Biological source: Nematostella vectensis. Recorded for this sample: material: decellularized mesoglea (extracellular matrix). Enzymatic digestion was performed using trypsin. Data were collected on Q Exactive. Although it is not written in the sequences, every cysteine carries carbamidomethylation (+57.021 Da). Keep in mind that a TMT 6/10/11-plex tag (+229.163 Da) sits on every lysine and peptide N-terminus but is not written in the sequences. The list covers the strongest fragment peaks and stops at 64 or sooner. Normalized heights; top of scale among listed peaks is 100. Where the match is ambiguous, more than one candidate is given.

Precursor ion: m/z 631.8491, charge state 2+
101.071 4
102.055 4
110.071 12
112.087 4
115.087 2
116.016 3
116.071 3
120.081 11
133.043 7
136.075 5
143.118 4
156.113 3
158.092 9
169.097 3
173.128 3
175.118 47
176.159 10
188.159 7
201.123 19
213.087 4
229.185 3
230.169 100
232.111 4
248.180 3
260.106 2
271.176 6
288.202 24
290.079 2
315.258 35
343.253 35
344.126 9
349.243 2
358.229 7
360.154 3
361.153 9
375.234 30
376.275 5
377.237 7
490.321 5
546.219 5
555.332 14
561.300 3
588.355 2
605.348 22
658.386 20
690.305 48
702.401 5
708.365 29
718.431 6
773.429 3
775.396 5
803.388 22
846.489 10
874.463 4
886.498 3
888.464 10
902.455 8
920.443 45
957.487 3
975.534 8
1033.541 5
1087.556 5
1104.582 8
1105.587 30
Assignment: IPDFADSLR [99%]
Chemical formula: C54[13C]4H92N13[15N]O17; Precursor error: -2.6 ppm; Matched intensity: 57%; Cleavages seen: 7 of 8; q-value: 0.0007
Labelled peaks: imm(R-NH3) (112.087), imm(F) (120.081), y1-NH3 (158.092), int SL-CO (173.128), y1 (175.118), int SL (201.123), int PD (213.087), intact tag (230.169), y2-NH3 (271.176), y2 (288.202), a1 (315.258), b1 (343.253), int PDF (360.154), y3 (375.234), int PDFAD (546.219), b3 (555.332), y5 (561.300), b4 (702.401), y6 (708.365), b5 (773.429), b6 (888.464), y8 (920.443), b7-H2O (957.487)